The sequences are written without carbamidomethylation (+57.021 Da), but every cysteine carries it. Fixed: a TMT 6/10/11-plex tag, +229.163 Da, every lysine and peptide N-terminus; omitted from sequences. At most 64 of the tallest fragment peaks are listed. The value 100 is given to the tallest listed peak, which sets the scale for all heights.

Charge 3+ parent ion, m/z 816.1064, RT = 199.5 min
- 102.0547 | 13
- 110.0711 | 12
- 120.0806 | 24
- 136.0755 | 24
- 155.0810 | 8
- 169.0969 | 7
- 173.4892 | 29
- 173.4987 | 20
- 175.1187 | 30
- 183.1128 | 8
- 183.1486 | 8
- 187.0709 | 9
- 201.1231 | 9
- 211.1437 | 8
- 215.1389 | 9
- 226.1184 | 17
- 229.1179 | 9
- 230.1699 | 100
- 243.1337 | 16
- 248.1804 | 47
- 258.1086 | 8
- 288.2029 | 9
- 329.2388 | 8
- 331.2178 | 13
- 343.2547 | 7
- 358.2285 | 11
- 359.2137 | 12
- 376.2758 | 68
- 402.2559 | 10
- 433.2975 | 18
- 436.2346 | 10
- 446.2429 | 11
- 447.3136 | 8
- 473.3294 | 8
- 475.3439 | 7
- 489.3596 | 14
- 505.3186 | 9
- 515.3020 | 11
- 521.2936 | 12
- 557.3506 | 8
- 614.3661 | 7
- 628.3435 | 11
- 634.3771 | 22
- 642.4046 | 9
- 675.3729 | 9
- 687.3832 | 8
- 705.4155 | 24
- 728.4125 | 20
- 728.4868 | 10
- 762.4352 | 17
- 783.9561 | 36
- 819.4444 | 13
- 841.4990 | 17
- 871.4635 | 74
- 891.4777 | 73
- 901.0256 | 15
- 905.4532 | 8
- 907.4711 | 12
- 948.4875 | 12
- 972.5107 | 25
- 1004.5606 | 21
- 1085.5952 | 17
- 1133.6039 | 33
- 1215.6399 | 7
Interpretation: QYLAGELEVELTPQGTLAER 99%
Modifications: only the fixed ones
Elemental formula: C105[13C]4H177N26[15N]O36
Calculated mass: 2445.2954 Da
Precursor mass error: +0.8 ppm
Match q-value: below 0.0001
Neutral mass: 2445.297 Da
Residues whose order the peaks leave open: V9-E10, P13-E19
What each peak is:
y1	175.1187
y8	871.4635
y8²⁺	436.2346
y9	972.5107
y10	1085.5952
b1	358.2285
b2	521.2936
b3	634.3771
b4	705.4155
b5	762.4352
b6	891.4777
b7	1004.5606
b8	1133.6039
y6-H2O	628.3435
b9-NH3	1215.6399
AGE internal	258.1086
E immonium	102.0547
Y immonium	136.0755
cleaved tag	230.1699

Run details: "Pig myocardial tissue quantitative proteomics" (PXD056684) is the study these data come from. Sample source (organism): Sus scrofa domesticus. Experimental condition: strain: Large White; material: myocardial tissue. The peptides come from proteins digested with trypsin. Acquired on Orbitrap Fusion with HCD.